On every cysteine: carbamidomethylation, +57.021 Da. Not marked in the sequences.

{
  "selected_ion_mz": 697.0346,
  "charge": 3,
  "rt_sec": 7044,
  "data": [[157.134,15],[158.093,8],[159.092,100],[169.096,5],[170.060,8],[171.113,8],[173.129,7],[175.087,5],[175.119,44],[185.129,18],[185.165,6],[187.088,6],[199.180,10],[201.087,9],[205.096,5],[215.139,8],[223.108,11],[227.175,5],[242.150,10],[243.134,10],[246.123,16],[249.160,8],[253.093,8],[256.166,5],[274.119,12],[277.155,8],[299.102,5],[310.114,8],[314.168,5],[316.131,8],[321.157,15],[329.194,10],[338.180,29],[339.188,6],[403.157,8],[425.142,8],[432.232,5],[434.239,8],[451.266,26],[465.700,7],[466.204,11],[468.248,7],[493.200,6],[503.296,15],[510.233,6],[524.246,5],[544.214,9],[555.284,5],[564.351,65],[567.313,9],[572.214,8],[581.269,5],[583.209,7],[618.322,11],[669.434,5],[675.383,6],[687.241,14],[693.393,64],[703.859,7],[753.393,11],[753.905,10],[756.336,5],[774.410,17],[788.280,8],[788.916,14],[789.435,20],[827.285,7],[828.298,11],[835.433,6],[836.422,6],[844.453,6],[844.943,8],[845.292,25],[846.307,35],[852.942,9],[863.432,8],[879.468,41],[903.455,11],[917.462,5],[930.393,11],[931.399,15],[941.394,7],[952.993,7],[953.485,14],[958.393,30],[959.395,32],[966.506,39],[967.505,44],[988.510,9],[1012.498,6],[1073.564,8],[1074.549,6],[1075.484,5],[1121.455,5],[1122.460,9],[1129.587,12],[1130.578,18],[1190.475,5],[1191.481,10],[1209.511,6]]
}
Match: no confident match
Observed mass: 2088.082 Da

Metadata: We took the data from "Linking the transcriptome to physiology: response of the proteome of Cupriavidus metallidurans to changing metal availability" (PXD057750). The sample is from Cupriavidus metallidurans CH34. The sample: medium: Tris-buffered mineral salt medium with sodium gluconate. The digest was prepared with trypsin. Data were collected with HCD fragmentation on Orbitrap Exploris 480.